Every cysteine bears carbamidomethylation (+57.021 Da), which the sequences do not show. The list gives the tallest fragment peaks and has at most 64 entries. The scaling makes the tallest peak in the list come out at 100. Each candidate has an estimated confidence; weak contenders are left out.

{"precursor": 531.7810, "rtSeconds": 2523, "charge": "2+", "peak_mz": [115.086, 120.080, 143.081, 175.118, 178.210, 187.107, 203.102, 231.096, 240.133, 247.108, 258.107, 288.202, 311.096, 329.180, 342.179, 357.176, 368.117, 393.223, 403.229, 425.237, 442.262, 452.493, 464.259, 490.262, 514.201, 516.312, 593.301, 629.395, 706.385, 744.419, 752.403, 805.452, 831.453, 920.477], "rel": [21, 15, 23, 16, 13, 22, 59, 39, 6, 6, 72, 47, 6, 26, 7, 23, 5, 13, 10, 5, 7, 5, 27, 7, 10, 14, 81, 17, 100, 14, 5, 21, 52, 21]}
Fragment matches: 175.118 is y1 +R; 393.223 is y3 +FA; 464.259 is y4 +A; 593.301 is y5 +E; 706.385 is y6 +I; 805.452 is y7 +V; 403.229 is y7 2+; 920.477 is y8 +D; 143.081 is b2 +AA; 258.107 is b3 +D; 357.176 is b4 +V; 115.086 is a2; 329.180 is a4; 120.080 is Imm-F
Proposed peptides:
1. AADVIEAFAR (99%)
Calculated monoisotopic mass: 1061.5506 Da | Explained intensity: 57% | From protein: Glycosyl transferase (gtf1, A0QPG4) | Species: Mycolicibacterium smegmatis | Order not shown by the fragments: F8-A9

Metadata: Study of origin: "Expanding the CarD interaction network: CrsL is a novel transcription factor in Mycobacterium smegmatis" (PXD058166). The sample was prepared from Mycolicibacterium smegmatis. Proteins were subjected to digestion with trypsin. Instrument used: Orbitrap Fusion Lumos. Fragmentation used: HCD.